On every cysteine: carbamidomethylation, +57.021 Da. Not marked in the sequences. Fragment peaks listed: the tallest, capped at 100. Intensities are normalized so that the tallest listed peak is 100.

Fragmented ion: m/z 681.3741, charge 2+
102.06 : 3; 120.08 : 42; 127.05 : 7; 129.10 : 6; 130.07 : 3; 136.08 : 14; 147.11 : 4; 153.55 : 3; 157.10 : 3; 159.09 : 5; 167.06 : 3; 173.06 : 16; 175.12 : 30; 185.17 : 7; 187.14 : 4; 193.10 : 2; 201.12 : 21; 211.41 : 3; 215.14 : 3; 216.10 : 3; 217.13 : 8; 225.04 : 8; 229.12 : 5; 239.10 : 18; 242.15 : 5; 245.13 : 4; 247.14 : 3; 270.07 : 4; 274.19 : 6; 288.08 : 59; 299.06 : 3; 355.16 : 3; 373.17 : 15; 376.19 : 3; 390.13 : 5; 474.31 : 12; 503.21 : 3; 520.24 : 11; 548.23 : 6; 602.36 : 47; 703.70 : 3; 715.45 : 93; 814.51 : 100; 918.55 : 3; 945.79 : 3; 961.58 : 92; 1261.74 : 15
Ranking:
- GDDLFVLQSLVR - confident, 99%
PTMs: none; Molecular formula: C61H100N16O19; Intensity explained: 77%; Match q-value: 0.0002; Protein: Ribose-phosphate pyrophosphokinase, putative (Tb05.27M3.210, Q57Z76); Location: 329-340; Organism: Trypanosoma brucei
Identified fragments: 120.08 (imm. F); 173.06 (b(2)); 175.12 (y(1)); 201.12 (int(SL)); 216.10 (int(QS)); 229.12 (int(DL)); 242.15 (int(LQ)); 247.14 (int(FV)); 270.07 (b(3)-H2O); 274.19 (y(2)); 288.08 (b(3)); 376.19 (int(DLF)); 474.31 (y(4)); 520.24 (a(5)); 548.23 (b(5)); 602.36 (y(5)); 715.45 (y(6)); 814.51 (y(7)); 961.58 (y(8))

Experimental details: The biological material was derived from Trypanosoma brucei. Sample conditions: material: cells; time: bloodstream form. Proteolysis was carried out with trypsin. Instrument: Q Exactive. Processing: isotope clusters collapsed and converted to charge 1; other peaks left as measured.